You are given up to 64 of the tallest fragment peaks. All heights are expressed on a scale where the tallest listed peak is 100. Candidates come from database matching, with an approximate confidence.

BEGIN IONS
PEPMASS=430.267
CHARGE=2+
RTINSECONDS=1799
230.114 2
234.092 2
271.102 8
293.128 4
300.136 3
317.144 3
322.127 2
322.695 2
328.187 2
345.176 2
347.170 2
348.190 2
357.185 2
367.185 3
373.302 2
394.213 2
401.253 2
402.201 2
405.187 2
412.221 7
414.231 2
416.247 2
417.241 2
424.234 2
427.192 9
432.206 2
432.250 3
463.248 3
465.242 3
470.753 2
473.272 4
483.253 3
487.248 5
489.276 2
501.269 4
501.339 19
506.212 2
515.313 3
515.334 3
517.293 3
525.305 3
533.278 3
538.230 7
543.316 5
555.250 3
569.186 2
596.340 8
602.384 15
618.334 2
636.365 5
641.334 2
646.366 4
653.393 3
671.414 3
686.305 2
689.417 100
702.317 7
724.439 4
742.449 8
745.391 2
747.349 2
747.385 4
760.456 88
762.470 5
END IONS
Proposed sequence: VASTAGLLK (99%)
Modifications: none | Elemental formula: C38H70N10O12 | Share of listed intensity explained: 59% | Bonds covered: 5 of 8 | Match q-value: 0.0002 | Protein: Quinolinate synthase (nadA, A0A0K2HGG7) | Position in protein: 228-236 | Taxon: Phocaeicola dorei | Precursor neutral mass: 858.519 Da
Fragment assignments: y_7 (689.417), y_8 (760.456), y_5 (501.339), y_6 (602.384), y_8-H2O (742.449), b_5-H2O (412.221), b_6 (487.248), y_7-H2O (671.414), int STAG (317.144), int TAG (230.114)

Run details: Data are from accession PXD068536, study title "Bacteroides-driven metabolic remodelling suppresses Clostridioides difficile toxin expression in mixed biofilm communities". This one is from Phocaeicola dorei CL02T00C15. Sample conditions: strain: CL02T00C15; medium: SAB+ broth. Cleaved with trypsin. Measured on timsTOF Pro.